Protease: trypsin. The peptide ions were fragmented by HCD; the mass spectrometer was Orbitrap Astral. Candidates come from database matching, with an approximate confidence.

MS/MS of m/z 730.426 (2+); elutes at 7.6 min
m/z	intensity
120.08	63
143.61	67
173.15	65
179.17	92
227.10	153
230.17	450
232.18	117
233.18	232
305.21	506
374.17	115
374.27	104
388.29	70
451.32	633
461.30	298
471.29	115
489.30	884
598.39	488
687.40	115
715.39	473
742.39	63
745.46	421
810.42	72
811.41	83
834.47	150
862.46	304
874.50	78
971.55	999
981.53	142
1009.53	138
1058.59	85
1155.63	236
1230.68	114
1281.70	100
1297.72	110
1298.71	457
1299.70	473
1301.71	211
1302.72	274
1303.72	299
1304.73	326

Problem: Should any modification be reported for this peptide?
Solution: Yes. Modification entry: a TMTpro tag on the N-terminus and a TMTpro tag on K7.

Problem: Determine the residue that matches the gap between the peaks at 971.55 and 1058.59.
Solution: A residue mass of 87.03, that of serine (S), matches the observed gap of 87.04.

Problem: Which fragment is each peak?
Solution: 451.32 y1 +K[TMTpro], 598.39 y2 +F, 745.46 y3 +F, 874.50 y4 +E, 971.55 y5 +P, 1058.59 y6 +S, 489.30 b2 +[TMTpro]-PS, 715.39 b4 +PE, 862.46 b5 +F, 1009.53 b6 +F, 471.29 b2-H2O, 374.27 a1, 461.30 a2, 687.40 a4, 834.47 a5, 981.53 a6, 227.10 internal PE, 374.17 internal PEF, 120.08 imm(F), 305.21 whole tag

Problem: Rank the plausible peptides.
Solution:
  [TMTpro]-PSPEFFK[TMTpro] (confident)

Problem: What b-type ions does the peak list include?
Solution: b2, b4, b5 and b6.